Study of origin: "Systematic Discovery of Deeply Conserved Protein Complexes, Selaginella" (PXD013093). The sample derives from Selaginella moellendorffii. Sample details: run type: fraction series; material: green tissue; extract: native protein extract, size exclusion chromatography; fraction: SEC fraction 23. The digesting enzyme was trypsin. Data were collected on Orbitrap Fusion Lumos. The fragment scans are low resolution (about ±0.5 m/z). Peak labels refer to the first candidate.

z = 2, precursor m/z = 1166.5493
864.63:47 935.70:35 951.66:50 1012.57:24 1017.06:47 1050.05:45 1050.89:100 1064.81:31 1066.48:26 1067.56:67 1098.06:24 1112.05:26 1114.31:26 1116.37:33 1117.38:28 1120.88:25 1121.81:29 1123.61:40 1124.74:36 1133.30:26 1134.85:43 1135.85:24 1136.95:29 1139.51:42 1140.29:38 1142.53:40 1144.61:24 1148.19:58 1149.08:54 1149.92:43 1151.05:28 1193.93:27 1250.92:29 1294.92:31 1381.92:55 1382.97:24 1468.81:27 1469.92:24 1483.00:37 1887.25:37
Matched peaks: 864.63 is y8, 935.70 is y9 +A, 1064.81 is y10 +E, 1193.93 is y11 +E, 1294.92 is y12 +T, 1381.92 is y13 +S, 1483.00 is y14 +T, 951.66 is b10, 1468.81 is b15, 1887.25 is b19, 1121.81 is b12-H2O, 1250.92 is b13-H2O, 1382.97 is y13 isotope, 1469.92 is b15 isotope
Rank 1: [Gln->pyro-Glu]-QAGPATVELTSTEEAGDFVGQNK [probable, 90%]
PTMs: cyclisation to pyroglutamate on the N-terminus
Chemical formula: C99H154N26O39
Theoretical neutral mass: 2331.0866 Da
Precursor mass error: -1.1 ppm
Matched intensity: 33%
Backbone bonds with an ion: 8 of 22
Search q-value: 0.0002
Source protein: Protein disulfide-isomerase (SELMODRAFT_142613, D8R0G0)
Order not shown by the fragments: Q1-L9, G16-V19, G20-K23